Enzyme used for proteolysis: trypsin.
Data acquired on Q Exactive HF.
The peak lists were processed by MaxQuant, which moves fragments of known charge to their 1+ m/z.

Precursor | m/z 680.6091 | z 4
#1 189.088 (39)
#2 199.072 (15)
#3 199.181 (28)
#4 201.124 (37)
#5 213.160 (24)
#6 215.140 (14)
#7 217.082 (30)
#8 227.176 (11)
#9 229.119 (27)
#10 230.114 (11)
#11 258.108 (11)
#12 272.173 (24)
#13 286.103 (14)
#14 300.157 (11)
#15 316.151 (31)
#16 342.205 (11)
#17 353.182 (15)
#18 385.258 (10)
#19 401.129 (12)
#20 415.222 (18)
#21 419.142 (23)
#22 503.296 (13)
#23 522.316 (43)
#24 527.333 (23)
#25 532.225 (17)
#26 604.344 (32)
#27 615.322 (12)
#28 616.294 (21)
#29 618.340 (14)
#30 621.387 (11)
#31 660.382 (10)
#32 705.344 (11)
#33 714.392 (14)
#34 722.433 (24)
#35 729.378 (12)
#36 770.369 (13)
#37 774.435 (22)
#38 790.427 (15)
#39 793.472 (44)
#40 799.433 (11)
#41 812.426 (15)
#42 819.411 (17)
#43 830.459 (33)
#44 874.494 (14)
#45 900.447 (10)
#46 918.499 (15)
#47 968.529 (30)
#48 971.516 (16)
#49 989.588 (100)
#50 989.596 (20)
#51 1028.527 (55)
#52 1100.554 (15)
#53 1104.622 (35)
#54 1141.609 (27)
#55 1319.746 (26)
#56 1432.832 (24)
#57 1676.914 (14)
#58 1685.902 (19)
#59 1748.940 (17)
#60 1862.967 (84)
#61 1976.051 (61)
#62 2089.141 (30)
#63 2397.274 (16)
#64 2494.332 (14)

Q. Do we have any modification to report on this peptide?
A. Negative.

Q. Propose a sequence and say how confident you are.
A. DTSDLVILDAEDISKDPVATVHLPR
Probability correct: 99%

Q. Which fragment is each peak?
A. a2 = 189.09, b2-H2O = 199.07, int(IL-CO) = 199.18, int(IS) = 201.12, int(LV) = 213.16, b2 = 217.08, int(IL) = 227.18, int(DL) = 229.12, y2 = 272.17, b3-H2O = 286.10, int(LDA) = 300.16, int(SDL) = 316.15, int(ILD) = 342.21, y3 = 385.26, b4-H2O = 401.13, int(SDLV) = 415.22, b4 = 419.14, y4 = 522.32, b5 = 532.23, y5 = 621.39, y12^2+ = 660.38, y6 = 722.43, y14^2+ = 774.44, y7 = 793.47, y9 = 989.59, y10 = 1104.62, y12 = 1319.75, y13 = 1432.83, y15 = 1676.91, y17 = 1862.97, y18 = 1976.05, y19 = 2089.14

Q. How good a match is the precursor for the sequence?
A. The theoretical value, m/z 680.6092, yields a relative error of -0.1 ppm.

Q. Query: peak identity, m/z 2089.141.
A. mz=2089.141; ion=y19; description=the last 19 residues (ILDAEDISKDPVATVHLPR), charge 1+

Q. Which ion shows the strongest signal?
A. That's y9 at m/z 989.588, in other words the last 9 residues (PVATVHLPR), charge 1+.

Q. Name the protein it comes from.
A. Dioxygenase (SRIMR7_19280, A0ABY3Z2D7), residues 412 to 436.